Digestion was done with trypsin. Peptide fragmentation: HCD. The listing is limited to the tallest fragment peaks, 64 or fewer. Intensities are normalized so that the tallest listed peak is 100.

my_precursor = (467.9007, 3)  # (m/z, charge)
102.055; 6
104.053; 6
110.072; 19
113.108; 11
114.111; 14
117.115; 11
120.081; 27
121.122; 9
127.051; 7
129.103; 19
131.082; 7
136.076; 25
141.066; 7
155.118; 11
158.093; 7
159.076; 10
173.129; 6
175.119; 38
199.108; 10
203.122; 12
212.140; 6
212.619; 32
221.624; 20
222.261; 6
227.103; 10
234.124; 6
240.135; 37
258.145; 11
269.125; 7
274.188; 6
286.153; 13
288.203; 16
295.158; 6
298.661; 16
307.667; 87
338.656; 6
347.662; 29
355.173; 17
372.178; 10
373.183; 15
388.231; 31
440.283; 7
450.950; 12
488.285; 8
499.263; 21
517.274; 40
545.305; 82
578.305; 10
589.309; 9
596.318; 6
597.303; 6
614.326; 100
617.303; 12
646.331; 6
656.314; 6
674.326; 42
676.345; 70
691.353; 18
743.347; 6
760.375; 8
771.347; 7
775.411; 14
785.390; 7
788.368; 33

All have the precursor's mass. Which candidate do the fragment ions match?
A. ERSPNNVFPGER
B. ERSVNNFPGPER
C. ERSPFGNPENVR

Final answer: C, ERSPFGNPENVR. Matched ions (b and y): 3 for A, 3 for B and 12 for C.

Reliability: 99%
Matched peaks:
* 102.06 = a1
* 120.08 = immonium F
* 158.09 = y1-NH3
* 175.12 = y1
* 199.11 = internal PE-CO
* 227.10 = internal PE
* 269.13 = b2-NH3
* 274.19 = y2
* 286.15 = b2
* 298.66 = y5-H2O++
* 307.67 = y5++
* 355.17 = b3-H2O
* 373.18 = b3
* 388.23 = y3
* 499.26 = y4-H2O
* 517.27 = y4
* 589.31 = a5
* 596.32 = y5-H2O
* 597.30 = y5-NH3
* 614.33 = y5
* 617.30 = b5
* 646.33 = a6
* 656.31 = b6-H2O
* 674.33 = b6
* 760.38 = a7
* 771.35 = b7-NH3
* 785.39 = y7
* 788.37 = b7